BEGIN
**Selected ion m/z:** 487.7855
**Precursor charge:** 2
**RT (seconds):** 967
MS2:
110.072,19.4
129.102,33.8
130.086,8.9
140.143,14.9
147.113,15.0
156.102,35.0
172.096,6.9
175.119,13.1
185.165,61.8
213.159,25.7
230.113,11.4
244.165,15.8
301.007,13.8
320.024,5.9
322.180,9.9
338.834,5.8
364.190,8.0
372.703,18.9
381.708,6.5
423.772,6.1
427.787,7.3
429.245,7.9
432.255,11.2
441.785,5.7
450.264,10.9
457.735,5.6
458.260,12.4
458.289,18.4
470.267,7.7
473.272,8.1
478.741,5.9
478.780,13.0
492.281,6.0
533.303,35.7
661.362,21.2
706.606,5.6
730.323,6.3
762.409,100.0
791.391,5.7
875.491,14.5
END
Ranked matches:
#1 VLTQTK(lac)GR [90%]
Mods: lactylation on K6
Calculated mass: 973.5556 Da
Precursor mass error: +0.8 ppm
Intensity explained: 54%
Observed mass: 973.556 Da
Termini: one end was not made by the enzyme
Stretches of unproven order: K6-G7
Explained peaks:
175.119 → y1
432.255 → y3
533.303 → y4
661.362 → y5
762.409 → y6
381.708 → y6++
875.491 → y7
213.159 → b2
322.180 → y5-H2O++
372.703 → y6-H2O++
429.245 → y7-H2O++
185.165 → a2
478.780 → p-H2O++
230.113 → internal-TQ

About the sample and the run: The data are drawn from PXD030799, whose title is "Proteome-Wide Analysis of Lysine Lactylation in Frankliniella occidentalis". The sample originates from Frankliniella sp. BIOUG14947-G11. Survey of lysine lactylation across the proteome of the western flower thrips, a vector of plant viruses. Whole thrips proteins were digested and lactylated peptides were enriched with an anti-lactyllysine antibody; there are no experimental groups. Experimental condition: material: whole insect; extract: anti-lactyllysine immunoaffinity enrichment. Proteins were proteolysed with trypsin. Instrument: Q Exactive HF; fragmentation: HCD.